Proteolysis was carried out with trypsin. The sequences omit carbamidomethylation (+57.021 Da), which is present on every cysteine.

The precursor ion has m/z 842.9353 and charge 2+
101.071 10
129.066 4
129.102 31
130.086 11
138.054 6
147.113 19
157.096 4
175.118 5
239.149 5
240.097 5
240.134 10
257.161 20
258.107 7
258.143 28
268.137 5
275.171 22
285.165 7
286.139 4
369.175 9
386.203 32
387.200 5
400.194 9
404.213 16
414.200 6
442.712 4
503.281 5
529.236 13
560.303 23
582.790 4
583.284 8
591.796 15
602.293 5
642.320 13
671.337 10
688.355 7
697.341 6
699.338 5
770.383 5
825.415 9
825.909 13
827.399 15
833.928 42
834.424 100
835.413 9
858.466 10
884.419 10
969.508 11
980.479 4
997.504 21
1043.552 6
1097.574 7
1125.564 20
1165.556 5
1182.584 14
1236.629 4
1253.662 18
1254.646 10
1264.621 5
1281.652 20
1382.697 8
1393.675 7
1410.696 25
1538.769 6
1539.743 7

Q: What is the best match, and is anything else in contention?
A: QRDELGQGLQGVEQK (high, 99%)

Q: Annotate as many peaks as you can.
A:
mz,ion
147.113,y1
275.171,y2
404.213,y3
503.281,y4
560.303,y5
688.355,y6
858.466,y8
1043.552,y10
285.165,b2
400.194,b3
529.236,b4
642.320,b5
699.338,b6
827.399,b7
414.200,b7^2
884.419,b8
442.712,b8^2
997.504,b9
1125.564,b10
1182.584,b11
591.796,b11^2
1281.652,b12
1410.696,b13
129.102,y1-H2O
130.086,y1-NH3
257.161,y2-H2O
258.143,y2-NH3
386.203,y3-H2O
671.337,y6-NH3
969.508,y9-NH3
1382.697,y13-H2O
770.383,y14-NH3^2
268.137,b2-NH3
980.479,b9-NH3
1165.556,b11-NH3
582.790,b11-H2O^2
583.284,b11-NH3^2
1264.621,b12-NH3
1393.675,b13-NH3
697.341,b13-NH3^2
101.071,a1
1097.574,a10
1253.662,a12
833.928,precursor-H2O^2
834.424,precursor-NH3^2
157.096,int. GV
240.097,int. EQ-H2O
258.107,int. EQ
286.139,int. GVE

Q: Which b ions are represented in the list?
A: b2, b3, b4, b5, b6, b7, b8, b9, b10, b11, b12 and b13.